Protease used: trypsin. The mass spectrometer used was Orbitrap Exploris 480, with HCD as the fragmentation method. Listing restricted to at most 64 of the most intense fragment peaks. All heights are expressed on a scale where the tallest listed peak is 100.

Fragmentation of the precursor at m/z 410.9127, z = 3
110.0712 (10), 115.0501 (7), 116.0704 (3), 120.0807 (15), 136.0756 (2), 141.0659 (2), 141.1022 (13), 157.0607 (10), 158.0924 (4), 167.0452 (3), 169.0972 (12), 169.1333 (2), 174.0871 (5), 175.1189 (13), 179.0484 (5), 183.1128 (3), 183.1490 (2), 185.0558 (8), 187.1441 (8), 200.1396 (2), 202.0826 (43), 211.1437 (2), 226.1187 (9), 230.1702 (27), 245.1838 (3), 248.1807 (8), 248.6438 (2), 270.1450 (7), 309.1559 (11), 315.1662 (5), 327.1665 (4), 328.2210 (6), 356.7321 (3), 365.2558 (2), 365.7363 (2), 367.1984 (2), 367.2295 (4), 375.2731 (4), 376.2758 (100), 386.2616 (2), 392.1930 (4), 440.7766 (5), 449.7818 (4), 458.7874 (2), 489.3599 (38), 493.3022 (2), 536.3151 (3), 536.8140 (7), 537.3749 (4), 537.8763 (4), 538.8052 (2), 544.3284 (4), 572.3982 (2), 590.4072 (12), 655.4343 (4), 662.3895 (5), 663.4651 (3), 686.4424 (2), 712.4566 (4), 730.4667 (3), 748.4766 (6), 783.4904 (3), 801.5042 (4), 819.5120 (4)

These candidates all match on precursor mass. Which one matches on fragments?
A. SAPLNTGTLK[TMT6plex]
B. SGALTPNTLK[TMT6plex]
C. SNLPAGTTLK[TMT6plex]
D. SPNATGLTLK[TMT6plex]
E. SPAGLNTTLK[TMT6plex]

(C)
The b and y ion matches total 5 for A, 5 for B, 9 for C, 4 for D and 4 for E.

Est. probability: 99%
Ions assigned: 376.2758 is y1, 202.0826 is b2, 489.3599 is y2, 230.1702 is cleaved tag, 141.1022 is int PA-CO, 590.4072 is y3, 169.0972 is int PA, 226.1187 is int PAG, 185.0558 is b2-NH3, 748.4766 is y5, 315.1662 is b3, 174.0871 is a2, 819.5120 is y6, 327.1665 is int PAGT, 449.7818 is y7-H2O²⁺, 801.5042 is y6-H2O, 730.4667 is y5-H2O, 245.1838 is y2²⁺, 458.7874 is y7²⁺, 572.3982 is y3-H2O, 211.1437 is int LP, 183.1490 is int LP-CO, 365.7363 is y5-H2O²⁺